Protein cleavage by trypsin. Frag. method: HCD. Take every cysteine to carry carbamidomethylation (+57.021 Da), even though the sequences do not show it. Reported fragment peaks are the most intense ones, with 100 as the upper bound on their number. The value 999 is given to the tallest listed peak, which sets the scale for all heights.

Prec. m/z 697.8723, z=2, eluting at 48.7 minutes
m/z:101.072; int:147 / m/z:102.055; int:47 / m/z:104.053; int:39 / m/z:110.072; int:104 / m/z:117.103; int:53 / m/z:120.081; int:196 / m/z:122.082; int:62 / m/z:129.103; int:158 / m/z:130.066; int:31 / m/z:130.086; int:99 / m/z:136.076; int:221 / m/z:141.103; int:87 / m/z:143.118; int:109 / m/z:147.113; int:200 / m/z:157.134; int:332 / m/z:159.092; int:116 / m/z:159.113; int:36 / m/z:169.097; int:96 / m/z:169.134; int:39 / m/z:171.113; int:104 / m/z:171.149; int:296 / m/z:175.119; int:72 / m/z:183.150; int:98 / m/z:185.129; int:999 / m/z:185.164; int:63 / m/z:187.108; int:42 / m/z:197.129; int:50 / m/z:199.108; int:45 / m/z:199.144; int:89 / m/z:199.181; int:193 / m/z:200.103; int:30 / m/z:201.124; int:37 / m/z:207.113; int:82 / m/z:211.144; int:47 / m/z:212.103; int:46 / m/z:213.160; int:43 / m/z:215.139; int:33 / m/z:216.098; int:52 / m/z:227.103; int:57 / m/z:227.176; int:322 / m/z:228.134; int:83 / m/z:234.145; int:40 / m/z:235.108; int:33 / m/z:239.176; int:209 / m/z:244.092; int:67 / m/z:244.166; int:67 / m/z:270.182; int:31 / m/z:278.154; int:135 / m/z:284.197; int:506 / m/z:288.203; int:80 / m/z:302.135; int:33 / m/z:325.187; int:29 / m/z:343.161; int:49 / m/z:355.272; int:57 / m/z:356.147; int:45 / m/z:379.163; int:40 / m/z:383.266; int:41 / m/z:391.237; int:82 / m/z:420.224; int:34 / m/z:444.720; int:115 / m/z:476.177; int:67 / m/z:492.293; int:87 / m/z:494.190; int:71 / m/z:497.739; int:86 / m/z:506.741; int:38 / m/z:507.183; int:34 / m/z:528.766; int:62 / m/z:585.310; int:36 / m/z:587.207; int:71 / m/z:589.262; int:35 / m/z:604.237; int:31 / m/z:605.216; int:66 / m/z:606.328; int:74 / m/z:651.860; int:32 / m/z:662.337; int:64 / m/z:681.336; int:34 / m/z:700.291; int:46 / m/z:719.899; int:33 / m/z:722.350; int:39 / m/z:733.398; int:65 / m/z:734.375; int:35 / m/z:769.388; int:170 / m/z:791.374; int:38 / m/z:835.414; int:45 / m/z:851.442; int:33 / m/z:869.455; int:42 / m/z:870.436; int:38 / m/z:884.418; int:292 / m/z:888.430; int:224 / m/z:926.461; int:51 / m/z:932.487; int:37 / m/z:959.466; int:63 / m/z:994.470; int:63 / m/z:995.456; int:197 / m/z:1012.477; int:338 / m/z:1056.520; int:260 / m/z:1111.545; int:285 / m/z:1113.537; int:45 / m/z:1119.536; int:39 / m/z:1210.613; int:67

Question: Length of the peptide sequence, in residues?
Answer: It has 12 residues.

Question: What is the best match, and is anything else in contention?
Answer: LAVVQDYNTLMK
Posterior probability: 99%
Runners-up: none

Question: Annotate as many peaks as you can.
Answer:
imm. Q	101.07
imm. M	104.05
y1-H2O	129.10
y1-NH3	130.09
imm. Y	136.08
internal AV-CO	143.12
y1	147.11
a2	157.13
internal AV	171.11
internal VV-CO	171.15
b2	185.13
internal TL-H2O	197.13
internal VV	199.14
internal TL	215.14
internal NT	216.10
internal VQ	228.13
internal QD	244.09
internal AVV	270.18
y2	278.15
b3	284.20
internal VQD	343.16
a4	355.27
internal YNT	379.16
b4	383.27
y3	391.24
internal DYNT	494.19
y8-H2O^2	497.74
y8^2	506.74
y5	606.33
y6	769.39
y7	884.42
y8-H2O	994.47
y8-NH3	995.46
y8	1012.48
y9	1111.55
y10	1210.61
Looks chimeric with: LLIPAPEGTDELK (2+), giving b2 227.18, y6 662.34, y7 791.37, y8 888.43, y9 959.47, y10 1056.52